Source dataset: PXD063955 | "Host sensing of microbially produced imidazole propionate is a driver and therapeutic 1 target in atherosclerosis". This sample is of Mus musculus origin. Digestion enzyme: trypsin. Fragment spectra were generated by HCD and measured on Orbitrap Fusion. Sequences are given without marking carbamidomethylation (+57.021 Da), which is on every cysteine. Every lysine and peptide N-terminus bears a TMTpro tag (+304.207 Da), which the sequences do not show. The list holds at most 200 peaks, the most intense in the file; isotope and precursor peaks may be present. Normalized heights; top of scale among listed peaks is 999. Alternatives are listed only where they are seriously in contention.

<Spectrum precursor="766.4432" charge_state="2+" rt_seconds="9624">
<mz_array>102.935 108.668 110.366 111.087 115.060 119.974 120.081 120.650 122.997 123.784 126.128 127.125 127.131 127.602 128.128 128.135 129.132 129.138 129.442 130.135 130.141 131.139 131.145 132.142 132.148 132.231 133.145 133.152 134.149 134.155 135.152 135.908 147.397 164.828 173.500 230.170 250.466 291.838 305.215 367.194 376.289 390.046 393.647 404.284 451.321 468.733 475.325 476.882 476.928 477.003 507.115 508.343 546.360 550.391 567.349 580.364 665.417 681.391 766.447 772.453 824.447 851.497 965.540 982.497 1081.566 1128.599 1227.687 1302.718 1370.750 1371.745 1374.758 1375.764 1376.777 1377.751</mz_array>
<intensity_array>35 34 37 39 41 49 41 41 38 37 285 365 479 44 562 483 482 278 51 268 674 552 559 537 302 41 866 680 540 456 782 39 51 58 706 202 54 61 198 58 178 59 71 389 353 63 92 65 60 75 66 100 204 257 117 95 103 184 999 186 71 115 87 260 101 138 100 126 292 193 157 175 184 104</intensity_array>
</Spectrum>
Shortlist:
* VYNWDVK: 0.99
Modified residues: only the fixed ones | Calculated mass: 1530.8692 Da | Precursor error: +1.8 ppm | Share of listed intensity explained: 75% | Observed mass: 1530.872 Da
Annotated peaks: y1 (451.321) | y2 (550.391) | y3 (665.417) | y4 (851.497) | y5 (965.540) | y6 (1128.599) | b1 (404.284) | b2 (567.349) | b3 (681.391) | b5 (982.497) | b6 (1081.566) | a1 (376.289) | p 2+ (766.447) | whole tag (305.215) | reporter ion (126.128) | reporter ion (127.125) | reporter ion (127.131) | reporter ion (128.128) | reporter ion (128.135) | reporter ion (129.132) | reporter ion (129.138) | reporter ion (130.135) | reporter ion (130.141) | reporter ion (131.139) | reporter ion (131.145) | reporter ion (132.142) | reporter ion (132.148) | reporter ion (133.145) | reporter ion (133.152) | reporter ion (134.149) | reporter ion (134.155) | reporter ion (135.152)